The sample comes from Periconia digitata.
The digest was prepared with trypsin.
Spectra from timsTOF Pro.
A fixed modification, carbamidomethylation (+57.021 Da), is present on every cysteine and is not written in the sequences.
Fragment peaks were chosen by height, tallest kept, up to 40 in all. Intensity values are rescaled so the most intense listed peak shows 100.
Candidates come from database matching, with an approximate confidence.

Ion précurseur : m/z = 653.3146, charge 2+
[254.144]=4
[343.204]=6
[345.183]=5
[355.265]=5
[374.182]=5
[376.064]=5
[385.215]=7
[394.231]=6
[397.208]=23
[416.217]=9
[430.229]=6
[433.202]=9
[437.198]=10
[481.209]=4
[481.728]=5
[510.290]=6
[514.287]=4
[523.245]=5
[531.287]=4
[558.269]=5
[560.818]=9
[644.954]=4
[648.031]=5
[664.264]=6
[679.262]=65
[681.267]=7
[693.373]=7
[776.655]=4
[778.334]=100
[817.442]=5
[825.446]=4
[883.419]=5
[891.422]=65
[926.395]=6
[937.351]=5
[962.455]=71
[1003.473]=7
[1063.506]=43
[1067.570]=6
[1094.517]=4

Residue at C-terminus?
R (arginine).

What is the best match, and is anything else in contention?
1. ELTALVMDEER [99%]

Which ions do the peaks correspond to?
433.202	y3
679.262	y5
778.334	y6
891.422	y7
962.455	y8
481.728	y8^2+
1063.506	y9
523.245	y9-18^2+
397.208	b4-18
510.290	b5-18

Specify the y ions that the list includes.
y3, y5, y6, y7, y8 and y9.

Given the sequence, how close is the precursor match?
Computed m/z 653.3214, giving -10.4 ppm error.